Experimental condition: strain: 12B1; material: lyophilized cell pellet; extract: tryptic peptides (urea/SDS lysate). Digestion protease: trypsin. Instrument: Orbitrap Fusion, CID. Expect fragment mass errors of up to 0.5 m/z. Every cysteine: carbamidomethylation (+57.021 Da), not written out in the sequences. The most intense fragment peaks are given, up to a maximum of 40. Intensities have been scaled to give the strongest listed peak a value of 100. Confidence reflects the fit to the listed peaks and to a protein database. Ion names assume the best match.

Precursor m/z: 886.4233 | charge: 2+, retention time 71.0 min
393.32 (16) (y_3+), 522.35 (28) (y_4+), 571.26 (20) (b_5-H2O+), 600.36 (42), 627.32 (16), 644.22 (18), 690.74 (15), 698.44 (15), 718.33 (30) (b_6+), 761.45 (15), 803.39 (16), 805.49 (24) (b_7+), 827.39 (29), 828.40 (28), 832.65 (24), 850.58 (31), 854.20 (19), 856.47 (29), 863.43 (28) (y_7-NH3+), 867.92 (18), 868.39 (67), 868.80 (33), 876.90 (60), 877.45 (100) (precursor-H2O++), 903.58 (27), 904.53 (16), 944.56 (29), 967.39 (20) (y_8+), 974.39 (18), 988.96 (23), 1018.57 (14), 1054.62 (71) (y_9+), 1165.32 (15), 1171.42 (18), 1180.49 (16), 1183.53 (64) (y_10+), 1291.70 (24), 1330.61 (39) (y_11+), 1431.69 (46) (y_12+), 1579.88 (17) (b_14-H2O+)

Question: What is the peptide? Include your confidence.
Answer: IVQTFESSQTEEFAR
Probability: 99%

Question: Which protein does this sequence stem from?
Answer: Ribosome assembly factor mrt4 (AB1Y20_014241, A0AB34IH36), residues 113 to 127.